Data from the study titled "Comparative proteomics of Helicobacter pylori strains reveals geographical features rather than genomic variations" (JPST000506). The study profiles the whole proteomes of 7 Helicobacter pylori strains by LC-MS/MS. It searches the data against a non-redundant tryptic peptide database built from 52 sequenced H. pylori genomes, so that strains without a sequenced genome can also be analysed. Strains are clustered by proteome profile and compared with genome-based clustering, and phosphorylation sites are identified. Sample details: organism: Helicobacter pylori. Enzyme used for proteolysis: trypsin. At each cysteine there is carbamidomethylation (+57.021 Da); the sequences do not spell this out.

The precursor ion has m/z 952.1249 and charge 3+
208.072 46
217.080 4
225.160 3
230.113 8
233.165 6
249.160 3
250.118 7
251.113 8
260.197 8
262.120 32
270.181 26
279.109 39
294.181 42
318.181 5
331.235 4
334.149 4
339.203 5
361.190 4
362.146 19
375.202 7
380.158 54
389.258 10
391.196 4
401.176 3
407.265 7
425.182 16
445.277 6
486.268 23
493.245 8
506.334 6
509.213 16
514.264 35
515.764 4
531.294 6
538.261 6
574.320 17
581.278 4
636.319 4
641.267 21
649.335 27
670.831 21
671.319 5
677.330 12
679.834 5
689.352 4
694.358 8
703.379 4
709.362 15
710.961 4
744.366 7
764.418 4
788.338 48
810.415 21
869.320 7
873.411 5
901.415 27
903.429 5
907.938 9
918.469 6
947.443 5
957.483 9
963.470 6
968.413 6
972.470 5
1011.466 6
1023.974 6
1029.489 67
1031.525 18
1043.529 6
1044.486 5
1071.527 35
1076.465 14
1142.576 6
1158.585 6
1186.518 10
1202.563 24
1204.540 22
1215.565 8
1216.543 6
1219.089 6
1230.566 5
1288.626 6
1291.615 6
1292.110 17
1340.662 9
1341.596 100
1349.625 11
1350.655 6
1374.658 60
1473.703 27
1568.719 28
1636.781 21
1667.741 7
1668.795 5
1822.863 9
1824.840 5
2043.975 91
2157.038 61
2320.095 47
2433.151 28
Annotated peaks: y(6) (709.362), y(7) +T (810.415), y(8) +F (957.483), y(9) +N (1071.527), y(10) +M (1202.563), y(11) +F (1349.625), b(10) (1043.529), b(11) +V (1142.576), b(12)(2+) +E (636.319), b(13)(2+) +S (679.834), b(13)-H2O (1340.662), b(13)-H2O(2+) (670.831), b(14)-H2O(2+) (744.366)
Possible sequences:
- VAIAHHLDDAVESFFMNFTYNGSLR, 90%
Modifications: none
Precursor mass error: -0.6 ppm
Share of listed intensity explained: 11%
Backbone bonds with an ion: 10 of 24
Order taken from the database: V1-A10, Y20-R25
Likely interfering peptide: VGIFNYITQFVNIHQEEEDENALK [z=3] - y(2) (260.197), b(3) (270.181), y(3) (331.235), y(4) (445.277), b(5) (531.294), y(5) (574.320), b(6) (694.358), y(10) (1204.540), y(11) (1341.596), y(13) (1568.719), y(17) (2043.975), y(18) (2157.038), y(19) (2320.095)